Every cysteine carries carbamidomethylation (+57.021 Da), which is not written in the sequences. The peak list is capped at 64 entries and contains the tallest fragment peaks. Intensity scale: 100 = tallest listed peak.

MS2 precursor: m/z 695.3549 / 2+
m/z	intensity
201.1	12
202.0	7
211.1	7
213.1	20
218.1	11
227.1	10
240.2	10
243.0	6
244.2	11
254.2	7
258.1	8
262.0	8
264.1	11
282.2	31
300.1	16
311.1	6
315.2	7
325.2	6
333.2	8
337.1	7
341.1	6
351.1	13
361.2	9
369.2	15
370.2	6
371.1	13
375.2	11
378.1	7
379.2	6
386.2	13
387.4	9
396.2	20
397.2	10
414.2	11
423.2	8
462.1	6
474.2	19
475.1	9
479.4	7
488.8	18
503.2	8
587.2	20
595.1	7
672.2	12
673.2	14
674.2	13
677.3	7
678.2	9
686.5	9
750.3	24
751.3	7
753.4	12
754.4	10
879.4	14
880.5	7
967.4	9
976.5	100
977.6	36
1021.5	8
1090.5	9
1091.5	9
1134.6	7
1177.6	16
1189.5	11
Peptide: DPSNPEYIVTVR
Estimated confidence: high
Mods: none
Formula: C61H96N16O21
Calculated mass: 1388.6936 Da
Explained intensity: 50%
Backbone bonds with an ion: 8 of 11
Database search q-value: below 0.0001
Protein match: Transcriptional regulatory protein YvrH (yvrH, P94504)
Ion assignments: b2 (213.1) | b3-H2O (282.2) | b3 (300.1) | y3 (375.2) | a4 (386.2) | b4-H2O (396.2) | b4 (414.2) | y4 (474.2) | y8²⁺ (488.8) | y5 (587.2) | p-H2O²⁺ (686.5) | y6 (750.3) | y6 isotope (751.3) | y7 (879.4) | y7 isotope (880.5) | y8 (976.5) | y8 isotope (977.6) | y9 (1090.5) | y10 (1177.6)

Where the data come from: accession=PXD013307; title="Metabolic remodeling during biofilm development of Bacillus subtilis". The sample originates from Bacillus subtilis subsp. subtilis NCIB 3610 = ATCC 6051 = DSM 10. Sample details: strain: NCIB 3610; material: pellicle biofilm cells; time: 32 h. The digest was prepared with trypsin. Fragment ions were generated by HCD. Expect fragment mass errors of up to 0.5 m/z.